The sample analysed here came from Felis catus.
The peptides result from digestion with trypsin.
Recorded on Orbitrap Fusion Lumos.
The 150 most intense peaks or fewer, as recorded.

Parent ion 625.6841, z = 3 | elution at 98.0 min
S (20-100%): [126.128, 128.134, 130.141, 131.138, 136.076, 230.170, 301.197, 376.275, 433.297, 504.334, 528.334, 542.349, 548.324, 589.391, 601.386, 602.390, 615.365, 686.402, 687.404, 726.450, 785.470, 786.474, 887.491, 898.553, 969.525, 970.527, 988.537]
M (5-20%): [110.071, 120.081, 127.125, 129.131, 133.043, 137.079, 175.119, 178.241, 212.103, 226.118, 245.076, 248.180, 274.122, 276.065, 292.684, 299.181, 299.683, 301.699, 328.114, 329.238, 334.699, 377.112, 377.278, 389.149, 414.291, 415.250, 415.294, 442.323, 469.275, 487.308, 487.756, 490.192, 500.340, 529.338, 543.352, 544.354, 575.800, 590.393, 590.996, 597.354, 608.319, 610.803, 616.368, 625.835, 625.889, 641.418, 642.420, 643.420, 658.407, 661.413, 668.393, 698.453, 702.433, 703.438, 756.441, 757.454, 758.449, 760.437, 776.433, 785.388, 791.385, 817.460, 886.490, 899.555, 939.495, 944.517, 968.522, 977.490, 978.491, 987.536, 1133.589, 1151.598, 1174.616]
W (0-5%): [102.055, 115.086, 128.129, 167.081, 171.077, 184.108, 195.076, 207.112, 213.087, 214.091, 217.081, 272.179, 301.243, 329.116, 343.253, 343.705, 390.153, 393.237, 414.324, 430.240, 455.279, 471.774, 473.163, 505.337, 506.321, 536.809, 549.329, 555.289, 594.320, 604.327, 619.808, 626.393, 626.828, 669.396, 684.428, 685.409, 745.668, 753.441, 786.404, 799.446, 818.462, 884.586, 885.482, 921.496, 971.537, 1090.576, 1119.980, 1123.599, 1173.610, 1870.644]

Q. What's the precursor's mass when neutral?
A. 1874.030 Da, obtained as 3 × (m/z − 1.00728).

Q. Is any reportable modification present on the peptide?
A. Yes. What should be reported: a TMT 6/10/11-plex tag on the N-terminus, carbamidomethylation on C8 and a TMT 6/10/11-plex tag on K13.

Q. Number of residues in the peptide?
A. Length: 13 residues.

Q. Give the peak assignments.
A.
376.275  y1+ +K(+229.16)
504.334  y2+ +Q
601.386  y3+ +P
301.197  y3++
702.433  y4+ +T
817.460  y5+ +D
977.490  y6+ +C(+57.02)
1090.576  y7+ +I
415.250  b2+ +(+229.16)-AN
528.334  b3+ +I
615.365  b4+ +S
686.402  b5+ +A
785.470  b6+ +V
898.553  b7+ +I
1173.610  b9+ +C(+57.02)D
487.308  y2-NH3+
292.684  y3-NH3++
684.428  y4-H2O+
685.409  y4-NH3+
799.446  y5-H2O+
597.354  b4-H2O+
668.393  b5-H2O+
500.340  a3+
658.407  a5+
217.081  int DT
226.118  int PQ
274.122  int IC(+57.02)
276.065  int C(+57.02)D
377.112  int C(+57.02)DT
389.149  int IC(+57.02)D
490.192  int IC(+57.02)DT
133.043  imm. C(cam)
230.170  intact tag
126.128  reporter ion
127.125  reporter ion
128.129  reporter ion
128.134  reporter ion
129.131  reporter ion
130.141  reporter ion
131.138  reporter ion
301.699  y3++ isotope
377.278  y1+ isotope
505.337  y2+ isotope
529.338  b3+ isotope
602.390  y3+ isotope
616.368  b4+ isotope
669.396  b5-H2O+ isotope
687.404  b5+ isotope
703.438  y4+ isotope
786.474  b6+ isotope
818.462  y5+ isotope
899.555  b7+ isotope
978.491  y6+ isotope
1174.616  b9+ isotope

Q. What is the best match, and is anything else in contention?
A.
#1 (+229.16)-ANISAVIC(+57.02)DTPQK(+229.16) (99%)

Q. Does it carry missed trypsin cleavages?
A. No, none.

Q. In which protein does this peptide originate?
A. Long-chain-fatty-acid--CoA ligase (ACSL5, A0ABI7W132), residues 231 to 243.

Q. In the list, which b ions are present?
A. b2, b3, b4, b5, b6, b7 and b9.